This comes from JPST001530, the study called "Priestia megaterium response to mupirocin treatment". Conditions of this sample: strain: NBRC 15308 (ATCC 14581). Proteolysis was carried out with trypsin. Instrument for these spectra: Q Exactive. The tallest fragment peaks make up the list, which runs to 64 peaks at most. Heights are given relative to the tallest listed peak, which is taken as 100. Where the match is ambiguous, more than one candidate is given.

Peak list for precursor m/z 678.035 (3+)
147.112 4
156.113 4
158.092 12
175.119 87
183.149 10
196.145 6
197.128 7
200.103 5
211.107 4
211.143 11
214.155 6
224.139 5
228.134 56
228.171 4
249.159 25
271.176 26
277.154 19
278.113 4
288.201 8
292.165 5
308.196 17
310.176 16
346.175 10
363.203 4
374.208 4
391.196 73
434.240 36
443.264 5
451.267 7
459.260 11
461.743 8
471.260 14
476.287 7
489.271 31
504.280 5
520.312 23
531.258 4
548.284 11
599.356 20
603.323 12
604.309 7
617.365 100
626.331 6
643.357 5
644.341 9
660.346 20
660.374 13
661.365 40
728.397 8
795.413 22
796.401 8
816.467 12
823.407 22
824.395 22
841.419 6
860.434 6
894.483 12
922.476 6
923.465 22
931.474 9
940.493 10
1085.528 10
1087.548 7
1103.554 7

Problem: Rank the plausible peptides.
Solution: QIIEHGYVYIAQPPLYK
Posterior probability: 0.99

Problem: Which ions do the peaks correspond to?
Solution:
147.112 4 y1
156.113 4 unknown
158.092 12 unknown
175.119 87 unknown
183.149 10 unknown
196.145 6 unknown
197.128 7 unknown
200.103 5 unknown
211.107 4 unknown
211.143 11 unknown
214.155 6 a2
224.139 5 b2-H2O
228.134 56 unknown
228.171 4 unknown
249.159 25 unknown
271.176 26 unknown
277.154 19 unknown
278.113 4 unknown
288.201 8 unknown
292.165 5 y2-H2O
308.196 17 int(PPL)
310.176 16 y2
346.175 10 unknown
363.203 4 unknown
374.208 4 int(PLY)
391.196 73 unknown
434.240 36 unknown
443.264 5 unknown
451.267 7 unknown
459.260 11 unknown
461.743 8 b8-H2O++
471.260 14 int(PPLY)
476.287 7 unknown
489.271 31 unknown
504.280 5 unknown
520.312 23 y4
531.258 4 unknown
548.284 11 unknown
599.356 20 unknown
603.323 12 b5-H2O
604.309 7 b5-NH3
617.365 100 y5
626.331 6 unknown
643.357 5 unknown
644.341 9 b11++
660.346 20 b6-H2O
660.374 13 unknown
661.365 40 unknown
728.397 8 y6-NH3
795.413 22 unknown
796.401 8 unknown
816.467 12 y7
823.407 22 b7-H2O
824.395 22 b7-NH3
841.419 6 b7
860.434 6 unknown
894.483 12 unknown
922.476 6 b8-H2O
923.465 22 b8-NH3
931.474 9 unknown
940.493 10 b8
1085.528 10 unknown
1087.548 7 unknown
1103.554 7 b9

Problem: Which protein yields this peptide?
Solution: DNA gyrase subunit B (gyrB, A0A0B6AXD7), residues 525 to 541.